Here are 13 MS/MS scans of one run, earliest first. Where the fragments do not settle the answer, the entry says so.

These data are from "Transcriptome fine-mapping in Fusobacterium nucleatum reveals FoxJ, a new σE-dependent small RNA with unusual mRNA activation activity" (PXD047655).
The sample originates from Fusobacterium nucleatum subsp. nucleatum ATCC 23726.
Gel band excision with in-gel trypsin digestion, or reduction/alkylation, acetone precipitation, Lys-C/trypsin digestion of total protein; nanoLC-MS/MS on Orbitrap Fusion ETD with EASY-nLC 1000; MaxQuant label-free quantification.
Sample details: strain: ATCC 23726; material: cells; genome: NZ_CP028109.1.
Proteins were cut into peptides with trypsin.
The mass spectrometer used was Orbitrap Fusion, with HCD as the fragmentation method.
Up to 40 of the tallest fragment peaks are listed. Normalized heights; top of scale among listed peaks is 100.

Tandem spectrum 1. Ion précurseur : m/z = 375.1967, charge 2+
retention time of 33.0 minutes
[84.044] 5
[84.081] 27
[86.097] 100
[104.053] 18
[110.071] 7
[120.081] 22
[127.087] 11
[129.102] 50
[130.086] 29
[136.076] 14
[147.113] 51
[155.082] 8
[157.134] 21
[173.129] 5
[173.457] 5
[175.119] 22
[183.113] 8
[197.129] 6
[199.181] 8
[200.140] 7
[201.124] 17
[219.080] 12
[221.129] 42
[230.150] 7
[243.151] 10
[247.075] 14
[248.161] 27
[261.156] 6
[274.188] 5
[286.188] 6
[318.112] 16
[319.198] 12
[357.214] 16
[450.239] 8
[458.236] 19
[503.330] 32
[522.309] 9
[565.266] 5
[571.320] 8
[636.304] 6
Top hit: LADMATK
Est. probability: 0.99
Competing matches: none close
PTMs: none; Mass error: -0.1 ppm; Share of listed intensity explained: 57%
Fragment assignments: imm K-17 = 84.081 | imm L/I = 86.097 | imm M = 104.053 | y1-18 = 129.102 | y1-17 = 130.086 | y1 = 147.113 | a2 = 157.134 | internal-DM-28 = 219.080 | y2-18 = 230.150 | internal-DM = 247.075 | y2 = 248.161 | internal-ADM = 318.112 | y3 = 319.198 | y4 = 450.239 | y5 = 565.266 | y6 = 636.304

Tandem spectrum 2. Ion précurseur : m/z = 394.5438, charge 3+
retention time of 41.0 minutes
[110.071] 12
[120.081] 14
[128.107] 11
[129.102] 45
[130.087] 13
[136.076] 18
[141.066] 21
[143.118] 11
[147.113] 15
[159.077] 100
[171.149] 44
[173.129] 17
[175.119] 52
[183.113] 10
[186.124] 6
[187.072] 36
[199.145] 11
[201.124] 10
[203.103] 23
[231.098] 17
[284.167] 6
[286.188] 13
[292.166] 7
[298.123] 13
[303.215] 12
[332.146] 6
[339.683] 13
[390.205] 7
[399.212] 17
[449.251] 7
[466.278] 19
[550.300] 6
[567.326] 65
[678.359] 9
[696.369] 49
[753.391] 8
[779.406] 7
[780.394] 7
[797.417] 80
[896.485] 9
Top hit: DAVVTETYKR
Est. probability: 0.99
Competing matches: none close
PTMs: none; Mass error: +0.6 ppm; Share of listed intensity explained: 80%
Fragment assignments: imm Y = 136.076 | a2 = 159.077 | internal-VV-28 = 171.149 | internal-VT-28 = 173.129 | y1 = 175.119 | internal-VT-18 = 183.113 | b2 = 187.072 | internal-VV = 199.145 | internal-VT = 201.124 | internal-TE-28 = 203.103 | internal-TE = 231.098 | y4^2 = 284.167 | y2-17 = 286.188 | internal-YK = 292.166 | y2 = 303.215 | internal-TET = 332.146 | y5-18^2 = 339.683 | y6-18^2 = 390.205 | y6^2 = 399.212 | y3-17 = 449.251 | y3 = 466.278 | y4-17 = 550.300 | y4 = 567.326 | y5-18 = 678.359 | y5 = 696.369 | y6-18 = 779.406 | y6-17 = 780.394 | y6 = 797.417 | y7 = 896.485

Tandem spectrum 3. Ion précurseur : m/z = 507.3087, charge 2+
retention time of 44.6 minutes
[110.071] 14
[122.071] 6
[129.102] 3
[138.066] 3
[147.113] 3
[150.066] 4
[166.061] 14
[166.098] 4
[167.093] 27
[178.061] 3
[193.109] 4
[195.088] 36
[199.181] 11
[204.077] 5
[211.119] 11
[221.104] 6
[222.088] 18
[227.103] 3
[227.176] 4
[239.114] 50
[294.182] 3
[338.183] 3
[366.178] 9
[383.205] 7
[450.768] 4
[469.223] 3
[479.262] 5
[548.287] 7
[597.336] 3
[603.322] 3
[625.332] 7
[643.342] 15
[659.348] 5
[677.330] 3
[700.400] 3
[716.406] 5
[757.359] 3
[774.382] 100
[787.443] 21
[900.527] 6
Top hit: ILALNRGEK
Est. probability: 0.90
Competing matches: none close
PTMs: none; Mass error: -0.1 ppm; Share of listed intensity explained: 13%
Fragment assignments: y1-18 = 129.102 | y1 = 147.113 | a2 = 199.181 | b2 = 227.176 | y8^2 = 450.768 | y5 = 603.322 | y6 = 716.406 | y7 = 787.443 | y8 = 900.527

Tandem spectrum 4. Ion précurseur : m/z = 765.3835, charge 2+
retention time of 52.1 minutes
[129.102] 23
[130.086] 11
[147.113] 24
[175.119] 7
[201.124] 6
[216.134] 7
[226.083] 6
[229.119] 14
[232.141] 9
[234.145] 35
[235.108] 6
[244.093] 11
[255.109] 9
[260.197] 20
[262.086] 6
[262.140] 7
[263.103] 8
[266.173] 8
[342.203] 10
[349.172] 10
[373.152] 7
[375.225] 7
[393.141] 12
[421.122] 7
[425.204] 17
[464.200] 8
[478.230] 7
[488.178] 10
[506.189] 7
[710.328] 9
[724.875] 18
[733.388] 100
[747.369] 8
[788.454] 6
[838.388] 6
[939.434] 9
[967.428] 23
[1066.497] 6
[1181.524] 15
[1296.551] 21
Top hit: RHM(+15.99)QGLLPYGEGR
Est. probability: 0.60
Competing matches: IDFTKDTTINM(+15.99)SK, 0.10
Different peptides fit this precursor.
Fragment assignments for the leading candidate: y1 = 175.119 | y2 = 232.141 | a2 = 266.173 | prec-64^2 = 733.388 | b7-64 = 788.454

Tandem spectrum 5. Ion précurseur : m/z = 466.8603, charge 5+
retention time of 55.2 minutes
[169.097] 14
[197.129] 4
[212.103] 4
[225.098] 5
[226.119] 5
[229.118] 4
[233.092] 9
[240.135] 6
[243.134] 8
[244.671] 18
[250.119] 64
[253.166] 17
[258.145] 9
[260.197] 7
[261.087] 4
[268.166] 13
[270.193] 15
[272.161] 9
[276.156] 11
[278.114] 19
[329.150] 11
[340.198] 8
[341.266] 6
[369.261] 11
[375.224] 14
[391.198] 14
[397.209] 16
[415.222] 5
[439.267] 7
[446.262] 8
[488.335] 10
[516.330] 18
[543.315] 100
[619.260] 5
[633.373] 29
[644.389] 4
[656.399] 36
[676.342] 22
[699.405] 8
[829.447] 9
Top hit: LRVFAGAEHSHVAQKPNKVEL
Est. probability: 0.90
Competing matches: none close
PTMs: none; Mass error: -0.2 ppm; Share of listed intensity explained: 17%
Fragment assignments: y2-18 = 243.134 | b2-17 = 253.166 | b2 = 270.193 | a3 = 341.266 | b3 = 369.261 | a4 = 488.335 | b4 = 516.330 | b6 = 644.389 | y6 = 699.405

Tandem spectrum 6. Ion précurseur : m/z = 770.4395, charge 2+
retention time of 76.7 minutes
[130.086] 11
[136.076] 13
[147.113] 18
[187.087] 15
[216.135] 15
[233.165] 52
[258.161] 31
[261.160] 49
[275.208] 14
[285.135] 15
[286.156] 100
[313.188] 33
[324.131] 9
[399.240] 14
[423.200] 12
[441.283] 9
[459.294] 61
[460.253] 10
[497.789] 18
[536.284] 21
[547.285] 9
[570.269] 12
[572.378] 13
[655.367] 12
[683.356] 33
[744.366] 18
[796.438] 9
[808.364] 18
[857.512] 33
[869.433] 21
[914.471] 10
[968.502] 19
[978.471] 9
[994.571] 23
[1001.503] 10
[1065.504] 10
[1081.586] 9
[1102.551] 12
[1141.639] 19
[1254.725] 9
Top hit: VWIFHGEVLPSKK
Est. probability: 0.99
Competing matches: none close
PTMs: none; Mass error: +2.3 ppm; Share of listed intensity explained: 61%
Fragment assignments: y1-17 = 130.086 | y1 = 147.113 | internal-SK = 216.135 | a2 = 258.161 | y2 = 275.208 | internal-FH = 285.135 | b2 = 286.156 | internal-PSK = 313.188 | internal-HGE = 324.131 | b3 = 399.240 | internal-HGEV = 423.200 | y4-18 = 441.283 | y4 = 459.294 | y9^2 = 497.789 | y5 = 572.378 | y8 = 857.512 | b7 = 869.433 | b8 = 968.502 | y9 = 994.571 | b9 = 1081.586 | y10 = 1141.639 | y11 = 1254.725
Likely also present: LFITSGLGGM(+15.99)SGAQGK, charge 2, m/z 770.40; its peaks: b2 = 261.160 | y5 = 460.253 | y6 = 547.285 | y9 = 808.364 | y11 = 978.471 | y12 = 1065.504

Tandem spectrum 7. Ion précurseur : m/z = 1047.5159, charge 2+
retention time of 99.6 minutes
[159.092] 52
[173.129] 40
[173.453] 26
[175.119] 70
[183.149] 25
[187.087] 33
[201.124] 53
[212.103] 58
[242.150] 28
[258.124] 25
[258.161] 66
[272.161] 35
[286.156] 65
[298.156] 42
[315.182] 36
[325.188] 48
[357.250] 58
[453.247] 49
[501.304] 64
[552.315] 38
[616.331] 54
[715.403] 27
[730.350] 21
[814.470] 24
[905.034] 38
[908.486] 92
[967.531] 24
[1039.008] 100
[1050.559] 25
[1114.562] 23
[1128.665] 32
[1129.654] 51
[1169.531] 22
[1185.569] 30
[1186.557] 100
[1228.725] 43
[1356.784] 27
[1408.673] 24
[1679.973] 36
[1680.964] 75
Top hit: RGYPGYLYTDLSQIYER
Est. probability: 0.60
Competing matches: none close
Fragment assignments: y1 = 175.119 | y2-18 = 286.156 | y7 = 908.486 | prec-17^2 = 1039.008 | b10-17 = 1169.531 | b10 = 1186.557
Likely also present: VWKPNLQVTTLVVNGSPIK, charge 2, m/z 1047.11; its peaks: y3 = 357.250 | y5 = 501.304 | y11 = 1128.665 | y16 = 1679.973

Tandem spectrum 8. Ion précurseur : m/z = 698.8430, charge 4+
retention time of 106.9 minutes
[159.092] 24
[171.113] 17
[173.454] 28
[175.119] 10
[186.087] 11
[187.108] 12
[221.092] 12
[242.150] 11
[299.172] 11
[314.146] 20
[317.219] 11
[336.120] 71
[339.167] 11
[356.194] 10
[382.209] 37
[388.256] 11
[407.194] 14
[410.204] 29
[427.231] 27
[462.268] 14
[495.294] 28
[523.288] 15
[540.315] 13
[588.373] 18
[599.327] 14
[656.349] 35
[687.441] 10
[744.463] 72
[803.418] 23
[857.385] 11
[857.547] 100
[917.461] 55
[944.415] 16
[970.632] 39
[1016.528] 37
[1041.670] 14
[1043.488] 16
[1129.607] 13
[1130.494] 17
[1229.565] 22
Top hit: YGDVWSVMRPEDEVIVNFGHTSVR
Est. probability: 0.90
Competing matches: none close
PTMs: none; Mass error: +1.5 ppm; Share of listed intensity explained: 32%
Fragment assignments: imm W = 159.092 | y1 = 175.119 | b2 = 221.092 | b3 = 336.120 | y4 = 462.268 | y5 = 599.327 | y6 = 656.349 | y7 = 803.418 | y8 = 917.461 | y9 = 1016.528 | y10 = 1129.607
Likely also present: LGANAILGVSLAVAK, charge 2, m/z 698.93; its peaks: b2 = 171.113 | b3 = 242.150 | y3 = 317.219 | b4 = 356.194 | y4 = 388.256 | b5 = 427.231 | b6 = 540.315 | y6 = 588.373 | y7 = 687.441 | y8 = 744.463 | y9 = 857.547 | y10 = 970.632 | y11 = 1041.670

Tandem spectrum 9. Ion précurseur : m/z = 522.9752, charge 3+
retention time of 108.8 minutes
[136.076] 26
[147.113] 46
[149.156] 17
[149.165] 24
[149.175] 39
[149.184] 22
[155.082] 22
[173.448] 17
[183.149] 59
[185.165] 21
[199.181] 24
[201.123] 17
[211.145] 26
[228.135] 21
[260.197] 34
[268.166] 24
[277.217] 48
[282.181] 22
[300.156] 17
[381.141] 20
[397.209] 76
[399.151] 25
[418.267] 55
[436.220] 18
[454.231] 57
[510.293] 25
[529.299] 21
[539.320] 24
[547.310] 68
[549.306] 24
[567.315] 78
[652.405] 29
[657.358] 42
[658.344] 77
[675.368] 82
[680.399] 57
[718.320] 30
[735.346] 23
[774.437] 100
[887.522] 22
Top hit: IGPIADILVQEGTLK
Est. probability: 0.99
Competing matches: none close
PTMs: none; Mass error: +0.6 ppm; Share of listed intensity explained: 72%
Fragment assignments: y1 = 147.113 | internal-GP = 155.082 | internal-PI-28 = 183.149 | y4-17^2 = 201.123 | internal-PI = 211.145 | internal-VQ = 228.135 | y2 = 260.197 | b3 = 268.166 | internal-PIA = 282.181 | internal-IAD = 300.156 | internal-PIAD = 397.209 | y4 = 418.267 | internal-PIADI = 510.293 | y5-18 = 529.299 | a6 = 539.320 | y5 = 547.310 | b6-18 = 549.306 | b6 = 567.315 | a7 = 652.405 | y6-18 = 657.358 | y6-17 = 658.344 | y6 = 675.368 | b7 = 680.399 | y7 = 774.437 | y8 = 887.522

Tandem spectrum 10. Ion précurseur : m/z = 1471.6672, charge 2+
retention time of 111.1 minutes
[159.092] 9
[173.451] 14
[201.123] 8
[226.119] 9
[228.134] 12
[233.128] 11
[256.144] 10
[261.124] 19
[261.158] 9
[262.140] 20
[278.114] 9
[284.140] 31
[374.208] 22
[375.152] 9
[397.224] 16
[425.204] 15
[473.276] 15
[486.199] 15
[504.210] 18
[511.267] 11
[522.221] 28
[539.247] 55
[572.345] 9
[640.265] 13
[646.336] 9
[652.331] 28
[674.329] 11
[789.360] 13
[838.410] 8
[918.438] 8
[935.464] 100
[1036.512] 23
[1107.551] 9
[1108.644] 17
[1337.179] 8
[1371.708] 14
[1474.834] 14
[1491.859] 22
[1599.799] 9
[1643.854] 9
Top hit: FGTTDIGYYFNADQNQATPWINYDK
Est. probability: 0.90
Competing matches: none close
PTMs: none; Mass error: +0.1 ppm; Share of listed intensity explained: 64%
Fragment assignments: imm W = 159.092 | internal-IN = 228.134 | internal-PW-28 = 256.144 | y2 = 262.140 | internal-NY = 278.114 | internal-PW = 284.140 | internal-GTTD = 375.152 | internal-PWI = 397.224 | y3 = 425.204 | b5-18 = 504.210 | internal-PWIN = 511.267 | b5 = 522.221 | y4 = 539.247 | y5 = 652.331 | internal-PWINY = 674.329 | internal-PWINYD = 789.360 | y6 = 838.410 | y7-17 = 918.438 | y7 = 935.464 | y8 = 1036.512 | y9 = 1107.551

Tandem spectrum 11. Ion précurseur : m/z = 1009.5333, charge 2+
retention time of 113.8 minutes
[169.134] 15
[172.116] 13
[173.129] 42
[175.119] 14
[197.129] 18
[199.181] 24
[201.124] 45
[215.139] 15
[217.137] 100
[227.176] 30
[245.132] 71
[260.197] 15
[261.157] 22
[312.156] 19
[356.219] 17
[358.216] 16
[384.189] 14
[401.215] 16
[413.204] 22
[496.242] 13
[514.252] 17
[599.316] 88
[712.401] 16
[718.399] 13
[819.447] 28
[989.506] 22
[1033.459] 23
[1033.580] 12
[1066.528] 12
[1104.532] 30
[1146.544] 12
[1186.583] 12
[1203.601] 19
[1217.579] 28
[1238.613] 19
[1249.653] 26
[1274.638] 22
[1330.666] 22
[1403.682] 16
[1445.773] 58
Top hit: IDREENFELALLNSLNK
Est. probability: 0.90
Competing matches: none close
PTMs: none; Mass error: +2.0 ppm; Share of listed intensity explained: 15%
Fragment assignments: a2 = 201.124 | y2 = 261.157 | b8 = 1033.459 | b9 = 1146.544 | b10 = 1217.579 | b11 = 1330.666

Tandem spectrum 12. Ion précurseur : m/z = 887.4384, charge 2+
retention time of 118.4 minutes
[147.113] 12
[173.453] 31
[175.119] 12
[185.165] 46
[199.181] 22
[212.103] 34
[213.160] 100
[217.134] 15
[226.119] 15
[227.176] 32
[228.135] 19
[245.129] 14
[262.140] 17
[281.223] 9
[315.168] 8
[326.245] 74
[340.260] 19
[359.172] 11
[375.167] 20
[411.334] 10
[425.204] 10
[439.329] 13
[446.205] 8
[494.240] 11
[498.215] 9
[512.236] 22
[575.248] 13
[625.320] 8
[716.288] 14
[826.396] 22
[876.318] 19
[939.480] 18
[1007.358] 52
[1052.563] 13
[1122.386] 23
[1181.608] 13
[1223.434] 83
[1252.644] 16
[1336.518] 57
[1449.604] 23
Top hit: FPNYAEILSNISYDK
Est. probability: 0.99
Competing matches: none close
PTMs: none; Mass error: +0.1 ppm; Share of listed intensity explained: 20%
Fragment assignments: y1 = 147.113 | a2 = 217.134 | b2 = 245.129 | y2 = 262.140 | b3 = 359.172 | y3 = 425.204 | y4 = 512.236 | y5 = 625.320 | y7 = 826.396 | y8 = 939.480 | y9 = 1052.563 | y10 = 1181.608 | y11 = 1252.644
Likely also present: VLLLITDMC(+57.02)SMYC(+57.02)R, charge 2, m/z 887.92; its peaks: y1 = 175.119 | b2 = 213.160 | b3 = 326.245 | b4 = 439.329 | y3 = 498.215 | y5 = 716.288 | y6 = 876.318 | y7 = 1007.358 | y8 = 1122.386 | y9 = 1223.434 | y10 = 1336.518 | y11 = 1449.604

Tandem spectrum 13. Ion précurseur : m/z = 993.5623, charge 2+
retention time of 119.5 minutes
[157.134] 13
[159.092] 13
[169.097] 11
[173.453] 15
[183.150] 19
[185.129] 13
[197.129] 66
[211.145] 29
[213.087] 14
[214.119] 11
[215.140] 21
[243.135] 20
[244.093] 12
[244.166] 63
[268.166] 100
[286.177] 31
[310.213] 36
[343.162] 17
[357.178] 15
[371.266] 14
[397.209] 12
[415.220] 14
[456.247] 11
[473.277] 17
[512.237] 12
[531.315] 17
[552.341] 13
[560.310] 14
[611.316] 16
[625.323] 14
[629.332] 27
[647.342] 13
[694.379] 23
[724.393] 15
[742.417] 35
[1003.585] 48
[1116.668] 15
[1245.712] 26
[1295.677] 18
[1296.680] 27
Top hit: LTALENVELPLVYSSIPK
Est. probability: 0.85
Competing matches: none close
PTMs: none; Mass error: +0.8 ppm; Share of listed intensity explained: 75%
Fragment assignments: internal-AL-28 = 157.134 | internal-LP-28 = 183.150 | internal-AL = 185.129 | b2-18 = 197.129 | internal-LP = 211.145 | internal-NV = 214.119 | b2 = 215.140 | internal-LE = 243.135 | internal-EN = 244.093 | y2 = 244.166 | b3-18 = 268.166 | b3 = 286.177 | internal-PLV = 310.213 | internal-ENV = 343.162 | internal-LEN = 357.178 | internal-TALE = 415.220 | internal-LENV = 456.247 | internal-PLVY = 473.277 | y5 = 531.315 | internal-PLVYS = 560.310 | b6-17 = 625.323 | internal-PLVYSS = 647.342 | y6 = 694.379 | b7-17 = 724.393 | y9 = 1003.585 | y10 = 1116.668 | y11 = 1245.712